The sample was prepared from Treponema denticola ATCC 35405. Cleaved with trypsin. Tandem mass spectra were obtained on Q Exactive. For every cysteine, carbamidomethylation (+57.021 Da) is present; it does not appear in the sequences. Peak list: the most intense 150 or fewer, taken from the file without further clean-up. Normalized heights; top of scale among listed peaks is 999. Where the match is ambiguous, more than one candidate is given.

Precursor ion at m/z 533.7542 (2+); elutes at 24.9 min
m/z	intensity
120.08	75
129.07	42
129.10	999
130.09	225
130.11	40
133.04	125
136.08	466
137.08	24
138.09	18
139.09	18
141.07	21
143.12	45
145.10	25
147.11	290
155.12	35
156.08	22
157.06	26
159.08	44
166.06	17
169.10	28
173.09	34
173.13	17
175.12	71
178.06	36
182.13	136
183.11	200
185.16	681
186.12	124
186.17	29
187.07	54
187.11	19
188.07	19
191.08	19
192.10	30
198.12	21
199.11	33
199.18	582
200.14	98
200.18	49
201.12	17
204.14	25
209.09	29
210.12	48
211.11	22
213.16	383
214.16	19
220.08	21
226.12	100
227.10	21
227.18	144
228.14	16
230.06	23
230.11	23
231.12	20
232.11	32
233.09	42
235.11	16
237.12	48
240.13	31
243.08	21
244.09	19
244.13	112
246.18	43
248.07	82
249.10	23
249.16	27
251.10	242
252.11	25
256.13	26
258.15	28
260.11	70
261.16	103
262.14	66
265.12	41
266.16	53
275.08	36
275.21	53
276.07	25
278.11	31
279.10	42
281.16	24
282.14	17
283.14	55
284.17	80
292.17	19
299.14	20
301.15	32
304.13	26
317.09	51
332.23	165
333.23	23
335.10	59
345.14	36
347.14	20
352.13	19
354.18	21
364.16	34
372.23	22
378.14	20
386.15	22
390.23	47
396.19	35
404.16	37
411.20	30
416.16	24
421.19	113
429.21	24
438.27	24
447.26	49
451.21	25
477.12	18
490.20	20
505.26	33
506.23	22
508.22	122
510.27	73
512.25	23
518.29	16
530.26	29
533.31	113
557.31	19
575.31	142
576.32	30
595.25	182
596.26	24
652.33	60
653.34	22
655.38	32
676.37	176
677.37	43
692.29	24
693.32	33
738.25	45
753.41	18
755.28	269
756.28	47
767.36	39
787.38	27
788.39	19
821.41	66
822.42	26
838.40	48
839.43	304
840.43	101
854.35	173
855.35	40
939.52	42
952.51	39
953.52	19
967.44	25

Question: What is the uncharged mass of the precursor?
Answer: It is 1065.494 Da, since (m/z − 1.00728) × 2 gives that value.

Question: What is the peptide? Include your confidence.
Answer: VLVCSSCNK, high, 99%

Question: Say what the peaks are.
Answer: 147.11 y1 +K | 261.16 y2 +N | 421.19 y3 +C | 508.22 y4 +S | 595.25 y5 +S | 755.28 y6 +C | 378.14 y6^2 | 854.35 y7 +V | 967.44 y8 +L | 213.16 b2 +VL | 129.10 y1-H2O | 130.09 y1-NH3 | 244.13 y2-NH3 | 404.16 y3-NH3 | 738.25 y6-NH3 | 185.16 a2 | 317.09 int(CSS-H2O) | 335.10 int(CSS) | 347.14 int(VCS) | 133.04 imm C(cam) | 130.11 y1-H2O isotope | 186.17 a2 isotope | 214.16 b2 isotope | 596.26 y5 isotope | 756.28 y6 isotope | 855.35 y7 isotope
Another precursor seems to contribute: IIYTGADGKK, 2+, precursor 533.30. Ions: 227.18 b2 | 275.21 y2 | 332.23 y3 | 447.26 y4 | 518.29 y5 | 575.31 y6 | 676.37 y7 | 839.43 y8 | 952.51 y9